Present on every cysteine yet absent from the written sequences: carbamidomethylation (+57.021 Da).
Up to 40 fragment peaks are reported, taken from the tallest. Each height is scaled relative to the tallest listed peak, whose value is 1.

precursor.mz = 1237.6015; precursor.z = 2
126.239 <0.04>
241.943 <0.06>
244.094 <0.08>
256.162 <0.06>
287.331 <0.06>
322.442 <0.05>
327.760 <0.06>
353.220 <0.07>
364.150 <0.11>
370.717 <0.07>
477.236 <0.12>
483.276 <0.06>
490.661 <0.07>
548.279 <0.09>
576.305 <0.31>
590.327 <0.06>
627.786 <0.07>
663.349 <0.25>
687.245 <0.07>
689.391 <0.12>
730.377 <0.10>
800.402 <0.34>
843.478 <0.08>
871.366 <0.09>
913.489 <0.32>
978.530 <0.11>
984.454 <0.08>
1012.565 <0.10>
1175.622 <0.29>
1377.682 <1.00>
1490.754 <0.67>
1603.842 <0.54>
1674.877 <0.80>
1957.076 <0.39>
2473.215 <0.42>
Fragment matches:
b2 244.094
int. PALA 353.220
y5 576.305
y6 663.349
b6 687.245
y7 800.402
b8 871.366
y8 913.489
y18 2+ 978.530
b9 984.454
y9 1012.565
y10 1175.622
y12 1377.682
y13 1490.754
y14 1603.842
y15 1674.877
Peptide call: NECDPALALLSDYVLHSSSNLR, 0.99
Modifications: only the fixed ones
Formula: C105H168N30O37S
Error: -0.9 ppm
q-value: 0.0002
From protein: 26S proteasome non-ATPase regulatory subunit 2 (LOC113499000, A0A7E5W4C9)
Location: 438-459
Protein's organism: Trichoplusia ni

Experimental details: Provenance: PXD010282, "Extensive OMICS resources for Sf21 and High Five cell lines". Species listed for the study: Spodoptera frugiperda and Trichoplusia ni. Proteins were cut into peptides with trypsin. The peak lists were processed by MaxQuant, which moves fragments of known charge to their 1+ m/z.